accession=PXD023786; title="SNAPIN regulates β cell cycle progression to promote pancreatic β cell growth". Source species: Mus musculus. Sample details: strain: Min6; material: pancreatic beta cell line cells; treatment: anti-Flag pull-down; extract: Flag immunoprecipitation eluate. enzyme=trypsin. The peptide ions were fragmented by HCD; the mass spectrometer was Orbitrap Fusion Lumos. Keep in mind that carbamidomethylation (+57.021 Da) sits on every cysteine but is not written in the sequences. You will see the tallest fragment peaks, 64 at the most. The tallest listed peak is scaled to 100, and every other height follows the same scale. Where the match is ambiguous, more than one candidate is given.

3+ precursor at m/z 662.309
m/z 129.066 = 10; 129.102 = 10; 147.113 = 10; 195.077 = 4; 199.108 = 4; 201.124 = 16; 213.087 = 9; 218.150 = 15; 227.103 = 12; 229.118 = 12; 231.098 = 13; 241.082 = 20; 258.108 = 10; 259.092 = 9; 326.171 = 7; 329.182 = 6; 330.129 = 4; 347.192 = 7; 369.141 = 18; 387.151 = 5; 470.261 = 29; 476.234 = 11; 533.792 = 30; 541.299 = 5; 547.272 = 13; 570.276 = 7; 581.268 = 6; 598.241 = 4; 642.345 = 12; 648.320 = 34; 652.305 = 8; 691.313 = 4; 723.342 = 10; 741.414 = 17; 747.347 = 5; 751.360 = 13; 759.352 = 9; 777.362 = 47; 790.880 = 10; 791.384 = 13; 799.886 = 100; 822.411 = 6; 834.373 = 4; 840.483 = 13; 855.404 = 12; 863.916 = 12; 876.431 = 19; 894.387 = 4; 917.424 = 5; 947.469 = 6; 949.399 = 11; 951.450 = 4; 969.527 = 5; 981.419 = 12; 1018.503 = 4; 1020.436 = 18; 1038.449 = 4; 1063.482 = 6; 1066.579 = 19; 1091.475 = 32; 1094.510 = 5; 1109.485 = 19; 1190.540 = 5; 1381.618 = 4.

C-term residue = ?
Lysine, K.

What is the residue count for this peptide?
18 amino acid residues.

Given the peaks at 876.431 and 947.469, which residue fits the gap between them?
They sit 71.038 apart, and that matches alanine (A) (residue mass 71.037).

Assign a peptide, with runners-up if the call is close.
{"EEQPPRDDAAVETAEEAK": 0.99}

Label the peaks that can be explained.
ion	m/z
y1	147.113
y2	218.150
y3	347.192
y4	476.234
y5	547.272
y6	648.320
y7	777.362
y8	876.431
y9	947.469
y10	1018.503
y14++	751.360
y15++	799.886
y16++	863.916
b2	259.092
b3	387.151
b9	1038.449
b10	1109.485
y1-H2O	129.102
y2-NH3	201.124
y3-H2O	329.182
y7-H2O	759.352
y15-H2O++	790.880
y16-NH3++	855.404
b2-H2O	241.082
b3-H2O	369.141
b7-H2O	834.373
b8-H2O	949.399
b9-H2O	1020.436
b10-H2O	1091.475
b11-H2O	1190.540
a2	231.098
VE internal	229.118
AEE internal	330.129
PPRDD internal	581.268
PPRDDA internal	652.305
y15-H2O++ M+1	791.384
Probable second peptide in the scan: GAEPEVVTAPPEK, charge 2, m/z 662.34; its peaks: b2 129.066, b3 258.108, y4 470.261, y5 541.299, y6 642.345, y7 741.414, y8 840.483, y9 969.527, y10 1066.579